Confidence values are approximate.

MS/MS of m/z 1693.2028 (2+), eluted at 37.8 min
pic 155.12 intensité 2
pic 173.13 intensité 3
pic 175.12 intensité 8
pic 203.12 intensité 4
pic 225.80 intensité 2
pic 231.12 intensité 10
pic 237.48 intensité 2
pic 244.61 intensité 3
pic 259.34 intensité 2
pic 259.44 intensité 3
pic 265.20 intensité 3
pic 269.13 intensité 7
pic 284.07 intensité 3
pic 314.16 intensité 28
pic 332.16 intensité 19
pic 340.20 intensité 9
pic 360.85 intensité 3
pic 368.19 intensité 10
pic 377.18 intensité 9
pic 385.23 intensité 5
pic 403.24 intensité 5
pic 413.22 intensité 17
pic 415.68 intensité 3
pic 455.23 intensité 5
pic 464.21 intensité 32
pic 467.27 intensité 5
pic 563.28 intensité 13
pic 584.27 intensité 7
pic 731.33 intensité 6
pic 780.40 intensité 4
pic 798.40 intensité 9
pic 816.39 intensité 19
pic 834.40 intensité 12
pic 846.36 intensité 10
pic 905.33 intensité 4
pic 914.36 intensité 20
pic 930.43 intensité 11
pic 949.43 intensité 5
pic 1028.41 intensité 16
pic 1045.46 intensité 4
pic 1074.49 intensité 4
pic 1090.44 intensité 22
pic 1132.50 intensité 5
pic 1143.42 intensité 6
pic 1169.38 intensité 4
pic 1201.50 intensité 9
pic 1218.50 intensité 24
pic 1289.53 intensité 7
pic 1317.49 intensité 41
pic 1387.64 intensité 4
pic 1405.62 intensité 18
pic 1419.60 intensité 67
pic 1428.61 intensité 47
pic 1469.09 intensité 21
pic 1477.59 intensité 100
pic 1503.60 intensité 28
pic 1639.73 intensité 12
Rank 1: VMTVPGNVSEFDEDQAYSVSSDNPSS(ph)VSSDR, probability 55%; VMTVPGNVSEFDEDQAYSVSSDNPS(ph)SVSSDR, probability 35%
Protein: Probable alpha,alpha-trehalose-phosphate synthase [UDP-forming] 7 (TPS7, Q9LMI0) | Taxon: Arabidopsis thaliana
Fragment assignments, assuming the first: y1 +R = 175.12, y3 +SD = 377.18, y4 +S = 464.21, y5 +V = 563.28, y8 +PSS(ph) = 914.36, y9 +N = 1028.41, y10 +D = 1143.42, y12 +SS = 1317.49, y14 +SV = 1503.60, b2 +VM = 231.12, b3 +T = 332.16, b13 = 1405.62, y8-H3PO4 = 816.39, y9-H3PO4 = 930.43, y10-H3PO4 = 1045.46, y11-H3PO4 = 1132.50, y16-H3PO4 = 1639.73, y27-H2O++ = 1469.09, b3-H2O = 314.16, b4-H2O = 413.22, b8-H2O = 780.40, b13-H2O = 1387.64, a2 = 203.12, internal PGN = 269.13, internal VPGN = 368.19, internal PGNVS = 455.23, internal PGNVSE = 584.27

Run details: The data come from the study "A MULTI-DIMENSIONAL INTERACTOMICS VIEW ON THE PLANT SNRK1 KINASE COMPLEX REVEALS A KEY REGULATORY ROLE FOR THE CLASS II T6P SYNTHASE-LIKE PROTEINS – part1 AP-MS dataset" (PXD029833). The specimen is from Arabidopsis thaliana. Proteins were proteolysed with trypsin.